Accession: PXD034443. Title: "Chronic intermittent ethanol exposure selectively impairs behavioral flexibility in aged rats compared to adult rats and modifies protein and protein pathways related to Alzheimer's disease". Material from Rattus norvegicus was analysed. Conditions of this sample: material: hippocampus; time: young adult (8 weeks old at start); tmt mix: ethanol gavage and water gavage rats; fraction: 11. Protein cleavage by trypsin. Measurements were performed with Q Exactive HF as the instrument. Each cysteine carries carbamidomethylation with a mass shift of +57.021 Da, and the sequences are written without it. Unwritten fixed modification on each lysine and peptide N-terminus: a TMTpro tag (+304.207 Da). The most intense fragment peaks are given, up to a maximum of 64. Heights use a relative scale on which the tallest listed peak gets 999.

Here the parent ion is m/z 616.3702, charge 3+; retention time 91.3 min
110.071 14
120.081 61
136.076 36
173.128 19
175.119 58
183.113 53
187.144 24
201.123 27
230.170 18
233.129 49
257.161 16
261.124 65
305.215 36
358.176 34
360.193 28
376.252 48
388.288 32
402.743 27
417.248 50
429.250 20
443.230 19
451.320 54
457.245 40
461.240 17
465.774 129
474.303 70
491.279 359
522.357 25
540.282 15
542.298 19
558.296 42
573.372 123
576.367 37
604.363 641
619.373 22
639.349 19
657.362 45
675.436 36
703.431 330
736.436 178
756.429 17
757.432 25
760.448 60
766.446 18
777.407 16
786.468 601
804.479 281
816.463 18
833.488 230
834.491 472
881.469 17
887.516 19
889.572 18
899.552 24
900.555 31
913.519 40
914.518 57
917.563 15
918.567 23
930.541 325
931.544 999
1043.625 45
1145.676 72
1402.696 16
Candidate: ADLVTLPPYVTVVR, probability 99%
Mods: only the fixed ones
Elemental formula: C80[13C]7H144N18[15N]2O23
Mass error: -0.1 ppm
Explained intensity: 65%
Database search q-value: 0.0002
Protein: Leucine rich repeat containing 47 (Lrrc47, F1LT49)
Measured neutral mass: 1846.089 Da
Ion assignments:
110.071 14 ?
120.081 61 ?
136.076 36 imm Y
173.128 19 int(VT-CO)
175.119 58 y1
183.113 53 int(VT-H2O)
187.144 24 ?
201.123 27 int(VT)
230.170 18 ?
233.129 49 int(PY-CO)
257.161 16 y2-NH3
261.124 65 int(PY)
305.215 36 cleaved tag
358.176 34 int(PPY)
360.193 28 int(PYV)
376.252 48 b1
388.288 32 ?
402.743 27 ?
417.248 50 y7^2
429.250 20 ?
443.230 19 ?
451.320 54 ?
457.245 40 int(PPYV)
461.240 17 int(PYVT)
465.774 129 y8^2
474.303 70 y4
491.279 359 b2
522.357 25 ?
540.282 15 ?
542.298 19 ?
558.296 42 int(PPYVT)
573.372 123 y5
576.367 37 a3
604.363 641 b3
619.373 22 ?
639.349 19 ?
657.362 45 int(PPYVTV)
675.436 36 a4
703.431 330 b4
736.436 178 y6
756.429 17 ?
757.432 25 ?
760.448 60 ?
766.446 18 ?
777.407 16 ?
786.468 601 b5-H2O
804.479 281 b5
816.463 18 y7-NH3
833.488 230 y7
834.491 472 ?
881.469 17 ?
887.516 19 ?
889.572 18 a6
899.552 24 b6-H2O
900.555 31 ?
913.519 40 y8-NH3
914.518 57 ?
917.563 15 b6
918.567 23 ?
930.541 325 y8
931.544 999 ?
1043.625 45 y9
1145.676 72 ?
1402.696 16 ?